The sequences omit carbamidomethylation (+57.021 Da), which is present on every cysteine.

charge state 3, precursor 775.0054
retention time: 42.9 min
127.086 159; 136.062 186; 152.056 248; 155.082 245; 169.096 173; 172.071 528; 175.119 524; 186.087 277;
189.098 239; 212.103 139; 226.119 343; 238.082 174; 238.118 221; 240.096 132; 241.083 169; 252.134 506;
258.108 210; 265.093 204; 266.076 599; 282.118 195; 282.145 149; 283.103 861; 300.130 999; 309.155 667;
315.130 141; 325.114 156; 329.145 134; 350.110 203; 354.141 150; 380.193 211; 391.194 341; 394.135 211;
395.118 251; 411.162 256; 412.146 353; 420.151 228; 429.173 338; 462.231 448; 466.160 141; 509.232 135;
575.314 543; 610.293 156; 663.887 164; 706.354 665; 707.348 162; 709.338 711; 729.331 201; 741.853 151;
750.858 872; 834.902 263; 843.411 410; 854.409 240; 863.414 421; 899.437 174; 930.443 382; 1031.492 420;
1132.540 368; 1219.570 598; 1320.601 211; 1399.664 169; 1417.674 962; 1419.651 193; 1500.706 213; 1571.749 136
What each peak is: y1 +R (175.119); y3 +SE (391.194); y4 +A (462.231); y5 +L (575.314); y6 +M (706.354); y7 +H (843.411); y8 +S (930.443); y9 +T (1031.492); y10 +T (1132.540); y11 +S (1219.570); y11++ (610.293); y13 +PT (1417.674); y13++ (709.338); b2 +NG (172.071); b3 +Q (300.130); b4 +E (429.173); y13-H2O (1399.664); y14-H3PO4 (1500.706); y14-H3PO4++ (750.858); y15-H3PO4 (1571.749); y16-H3PO4++ (834.902); y17-H3PO4++ (863.414); b3-H2O (282.118); b3-NH3 (283.103); b4-H2O (411.162); b4-NH3 (412.146); internal GP-CO (127.086); internal GP (155.082); internal PA (169.096); internal GQ (186.087); internal AGP (226.119); internal QE-H2O (240.096); internal QE (258.108); internal GQE (315.130); internal QEA (329.145); internal PAT[Phospho] (350.110)
Match: NGQEAGPAT[Phospho]PTSTTSHMLASER
Estimated confidence: 0.99
Mods: phosphorylation on T9; Calculated mass: 2321.9948 Da; Error: -0.2 ppm; Matched intensity: 69%; Bond coverage: 14 of 21; Measured neutral mass: 2321.994 Da; Order not shown by the fragments: N1-G2, A5-T9, P10-T11, S20-E21

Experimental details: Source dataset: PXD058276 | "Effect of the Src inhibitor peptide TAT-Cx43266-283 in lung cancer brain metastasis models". The sample is from Mus musculus. Sample details: extract: phosphopeptides (titanium dioxide enrichment). Proteolysis was carried out with trypsin. Measurements were performed with Q Exactive as the instrument.